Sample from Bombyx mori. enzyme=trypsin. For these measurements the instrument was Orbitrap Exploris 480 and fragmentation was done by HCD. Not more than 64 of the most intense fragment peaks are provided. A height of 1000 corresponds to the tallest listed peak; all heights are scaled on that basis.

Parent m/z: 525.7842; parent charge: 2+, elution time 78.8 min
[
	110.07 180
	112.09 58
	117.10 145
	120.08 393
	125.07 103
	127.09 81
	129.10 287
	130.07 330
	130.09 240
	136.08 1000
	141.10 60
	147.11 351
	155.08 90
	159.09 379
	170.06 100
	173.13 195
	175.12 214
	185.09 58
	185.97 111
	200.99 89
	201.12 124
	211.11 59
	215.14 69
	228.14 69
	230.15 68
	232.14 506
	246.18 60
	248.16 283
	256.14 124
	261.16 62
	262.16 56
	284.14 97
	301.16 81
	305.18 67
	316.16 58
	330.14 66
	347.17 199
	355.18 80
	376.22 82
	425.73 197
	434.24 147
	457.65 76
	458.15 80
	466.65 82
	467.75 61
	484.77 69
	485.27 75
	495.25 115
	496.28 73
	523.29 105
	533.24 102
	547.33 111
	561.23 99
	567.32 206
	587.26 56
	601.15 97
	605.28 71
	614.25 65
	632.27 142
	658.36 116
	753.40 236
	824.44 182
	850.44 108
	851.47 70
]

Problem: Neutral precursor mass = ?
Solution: M = (m/z − 1.00728) × 2 = 1049.554 Da.

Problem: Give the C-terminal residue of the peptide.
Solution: Lysine, K.

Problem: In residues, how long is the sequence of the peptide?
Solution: A total of 9 residues.

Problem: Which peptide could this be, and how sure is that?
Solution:
* ISPWASYVK - 99%

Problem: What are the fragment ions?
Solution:
ion	m/z
y1-H2O	129.10
y1-NH3	130.09
immonium Y	136.08
y1	147.11
immonium W	159.09
a2	173.13
b2	201.12
y2	246.18
int(PWA)	355.18
y7^2+	425.73
y4	496.28
int(PWASY)	605.28
y6	753.40
y7	850.44